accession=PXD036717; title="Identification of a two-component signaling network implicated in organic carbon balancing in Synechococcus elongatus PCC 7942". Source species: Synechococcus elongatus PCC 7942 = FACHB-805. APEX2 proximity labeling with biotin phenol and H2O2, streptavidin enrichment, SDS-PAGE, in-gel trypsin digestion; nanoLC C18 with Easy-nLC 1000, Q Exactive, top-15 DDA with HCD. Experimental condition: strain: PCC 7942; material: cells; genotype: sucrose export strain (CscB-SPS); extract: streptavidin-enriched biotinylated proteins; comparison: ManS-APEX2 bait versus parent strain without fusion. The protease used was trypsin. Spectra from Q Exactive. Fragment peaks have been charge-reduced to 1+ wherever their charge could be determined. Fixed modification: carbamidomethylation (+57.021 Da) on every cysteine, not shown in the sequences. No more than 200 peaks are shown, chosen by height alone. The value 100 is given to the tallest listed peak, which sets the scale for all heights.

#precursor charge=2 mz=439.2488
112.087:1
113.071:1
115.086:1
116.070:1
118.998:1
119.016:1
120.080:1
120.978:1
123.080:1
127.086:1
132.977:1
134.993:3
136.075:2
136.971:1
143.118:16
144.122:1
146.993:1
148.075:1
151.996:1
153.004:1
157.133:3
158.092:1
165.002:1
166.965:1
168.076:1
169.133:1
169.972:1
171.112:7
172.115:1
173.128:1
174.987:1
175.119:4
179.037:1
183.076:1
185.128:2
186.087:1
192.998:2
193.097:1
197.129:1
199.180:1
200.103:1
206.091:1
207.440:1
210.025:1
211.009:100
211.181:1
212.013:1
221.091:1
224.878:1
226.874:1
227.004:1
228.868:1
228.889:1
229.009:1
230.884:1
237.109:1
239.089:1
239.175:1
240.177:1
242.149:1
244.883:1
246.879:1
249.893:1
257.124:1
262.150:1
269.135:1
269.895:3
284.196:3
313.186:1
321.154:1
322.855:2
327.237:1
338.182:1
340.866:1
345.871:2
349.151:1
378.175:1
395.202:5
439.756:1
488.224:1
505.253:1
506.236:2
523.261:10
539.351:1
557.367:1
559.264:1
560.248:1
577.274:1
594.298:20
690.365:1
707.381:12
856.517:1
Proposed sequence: GLLAQGYR - 0.99
Molecular formula: C39H64N12O11 | Calculated mass: 876.4818 Da | Precursor error: +1.5 ppm | Share of listed intensity explained: 42% | Backbone bonds with an ion: 6 of 7 | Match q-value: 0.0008 | Neutral mass: 876.483 Da | Stretches of unproven order: G1-L2
Peaks accounted for:
175.119 y(1)
338.182 y(2)
395.202 y(3)
523.261 y(4)
594.298 y(5)
707.381 y(6)
171.112 b(2)
284.196 b(3)
158.092 y(1)-NH3
321.154 y(2)-NH3
378.175 y(3)-NH3
505.253 y(4)-H2O
506.236 y(4)-NH3
577.274 y(5)-NH3
143.118 a(2)
157.133 internal LA-CO
185.128 internal LA
186.087 internal QG
193.097 internal GY-CO
200.103 internal AQ
221.091 internal GY
257.124 internal AQG
313.186 internal LAQ
349.151 internal QGY
112.087 imm. R-NH3
136.075 imm. Y
144.122 a(2) iso1
172.115 b(2) iso1